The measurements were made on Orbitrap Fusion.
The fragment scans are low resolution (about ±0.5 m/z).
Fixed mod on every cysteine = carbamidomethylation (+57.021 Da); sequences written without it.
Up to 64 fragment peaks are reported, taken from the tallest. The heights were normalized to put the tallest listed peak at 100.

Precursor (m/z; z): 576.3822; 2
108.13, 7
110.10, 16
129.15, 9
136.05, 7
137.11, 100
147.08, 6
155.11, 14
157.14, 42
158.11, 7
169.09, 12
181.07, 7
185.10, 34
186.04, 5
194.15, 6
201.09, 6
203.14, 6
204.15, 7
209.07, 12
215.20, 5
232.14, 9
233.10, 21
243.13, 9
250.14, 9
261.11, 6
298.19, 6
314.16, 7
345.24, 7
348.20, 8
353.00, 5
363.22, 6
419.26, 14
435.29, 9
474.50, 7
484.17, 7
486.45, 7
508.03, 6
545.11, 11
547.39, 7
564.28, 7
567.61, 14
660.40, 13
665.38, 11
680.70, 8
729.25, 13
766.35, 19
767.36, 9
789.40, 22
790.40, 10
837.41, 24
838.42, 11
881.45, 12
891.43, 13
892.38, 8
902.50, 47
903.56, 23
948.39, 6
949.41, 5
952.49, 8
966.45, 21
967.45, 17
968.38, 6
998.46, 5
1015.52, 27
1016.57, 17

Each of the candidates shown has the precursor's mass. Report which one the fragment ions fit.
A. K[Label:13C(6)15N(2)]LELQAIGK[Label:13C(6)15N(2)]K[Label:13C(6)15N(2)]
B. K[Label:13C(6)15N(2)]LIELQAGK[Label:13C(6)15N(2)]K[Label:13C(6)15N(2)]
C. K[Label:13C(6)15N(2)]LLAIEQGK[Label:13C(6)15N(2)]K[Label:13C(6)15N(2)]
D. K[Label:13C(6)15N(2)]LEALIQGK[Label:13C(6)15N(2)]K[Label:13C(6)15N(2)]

Chosen: B (K[Label:13C(6)15N(2)]LIELQAGK[Label:13C(6)15N(2)]K[Label:13C(6)15N(2)]).

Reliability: 99%
Explained peaks:
y1-18	137.11
y1	155.11
b2-18	232.14
b2-17	233.10
b2	250.14
b3-18	345.24
y3	348.20
b3	363.22
y4	419.26
y5	547.39
parent-18(2+)	567.61
y6	660.40
y7	789.40
y7 13C	790.40
y8	902.50
y8 13C	903.56
y9	1015.52
y9 13C	1016.57